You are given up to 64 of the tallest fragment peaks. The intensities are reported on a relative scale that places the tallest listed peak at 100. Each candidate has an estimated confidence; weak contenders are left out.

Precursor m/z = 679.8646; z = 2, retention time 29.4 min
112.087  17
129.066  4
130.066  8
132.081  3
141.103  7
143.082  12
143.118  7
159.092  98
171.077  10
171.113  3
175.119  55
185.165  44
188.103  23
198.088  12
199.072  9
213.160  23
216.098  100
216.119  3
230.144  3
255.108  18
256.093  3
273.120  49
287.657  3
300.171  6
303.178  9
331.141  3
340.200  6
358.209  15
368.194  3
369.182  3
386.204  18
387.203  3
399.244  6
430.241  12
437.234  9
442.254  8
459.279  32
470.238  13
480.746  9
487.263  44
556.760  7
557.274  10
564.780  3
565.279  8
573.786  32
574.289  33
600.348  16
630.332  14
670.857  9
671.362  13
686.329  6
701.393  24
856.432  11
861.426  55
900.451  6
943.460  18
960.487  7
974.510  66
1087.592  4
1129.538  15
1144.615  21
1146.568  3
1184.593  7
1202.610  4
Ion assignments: y1 +R at 175.12 | y3 +QR at 459.28 | y7++ at 437.23 | y8 +S at 960.49 | y8++ at 480.75 | y9 +W at 1146.57 | y9++ at 573.79 | y10++ +L at 630.33 | b2 +VL at 213.16 | b3 +W at 399.24 | b8 at 900.45 | b10 +QR at 1184.59 | y3-NH3 at 442.25 | y4-NH3 at 557.27 | y5-NH3 at 686.33 | y7-NH3 at 856.43 | y8-NH3 at 943.46 | y9-NH3 at 1129.54 | y9-H2O++ at 564.78 | y9-NH3++ at 565.28 | a2 at 185.17 | p-H2O++ at 670.86 | internal GL-CO at 143.12 | internal GL at 171.11 | internal LW at 300.17 | internal WSG at 331.14 | internal LWS at 387.20 | immonium R-NH3 at 112.09 | immonium W at 159.09 | y9++ 13C at 574.29 | p-H2O++ 13C at 671.36
Ranking:
* VLWSGLEDQRR (99%)
PTMs: none | Formula: C59H95N19O18 | Precursor mass error: +3.2 ppm | Share of listed intensity explained: 47% | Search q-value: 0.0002 | Precursor neutral mass: 1357.715 Da

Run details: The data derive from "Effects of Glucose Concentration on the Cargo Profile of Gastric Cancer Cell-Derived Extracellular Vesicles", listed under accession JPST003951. The sample analysed here came from Mus musculus. Conditions of this sample: strain: GAN-KP gastric cancer cells; material: extracellular vesicles from conditioned medium. Proteolysis: trypsin. Analysis was carried out on Q Exactive.